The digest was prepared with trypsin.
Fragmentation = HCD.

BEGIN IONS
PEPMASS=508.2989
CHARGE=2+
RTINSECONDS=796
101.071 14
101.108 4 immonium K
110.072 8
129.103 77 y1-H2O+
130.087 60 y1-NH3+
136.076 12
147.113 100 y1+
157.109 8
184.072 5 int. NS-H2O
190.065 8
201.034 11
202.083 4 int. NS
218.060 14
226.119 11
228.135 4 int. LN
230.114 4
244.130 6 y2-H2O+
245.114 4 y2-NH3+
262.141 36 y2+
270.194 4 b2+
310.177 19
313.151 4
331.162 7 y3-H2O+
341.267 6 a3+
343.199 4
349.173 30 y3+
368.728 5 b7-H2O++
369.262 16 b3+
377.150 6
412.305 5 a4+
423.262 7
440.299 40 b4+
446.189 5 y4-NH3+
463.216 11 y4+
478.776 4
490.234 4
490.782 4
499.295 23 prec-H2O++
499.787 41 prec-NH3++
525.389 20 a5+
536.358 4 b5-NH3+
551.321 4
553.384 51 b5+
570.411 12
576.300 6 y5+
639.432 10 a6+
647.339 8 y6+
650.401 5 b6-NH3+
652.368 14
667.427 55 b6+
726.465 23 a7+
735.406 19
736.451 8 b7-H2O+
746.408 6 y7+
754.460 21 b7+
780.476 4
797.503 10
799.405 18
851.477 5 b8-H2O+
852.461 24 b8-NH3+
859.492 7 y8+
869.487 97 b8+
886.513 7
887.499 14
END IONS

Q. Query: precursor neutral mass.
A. A neutral mass of 1014.583 Da follows from (m/z − 1.00728) × 2.

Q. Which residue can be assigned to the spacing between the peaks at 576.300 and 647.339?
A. The distance between the peaks is 71.039, which fits the residue mass of alanine (A), 71.037.

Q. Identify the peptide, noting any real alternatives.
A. RLVALNSDK
Assignment confidence: 99%
Not ruled out: none close

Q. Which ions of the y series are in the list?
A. y1, y2, y3, y4, y5, y6, y7 and y8.

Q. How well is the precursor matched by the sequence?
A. That is an error of +1.0 ppm, since the calculated m/z is 508.2984.

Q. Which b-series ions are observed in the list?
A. b2, b3, b4, b5, b6, b7 and b8.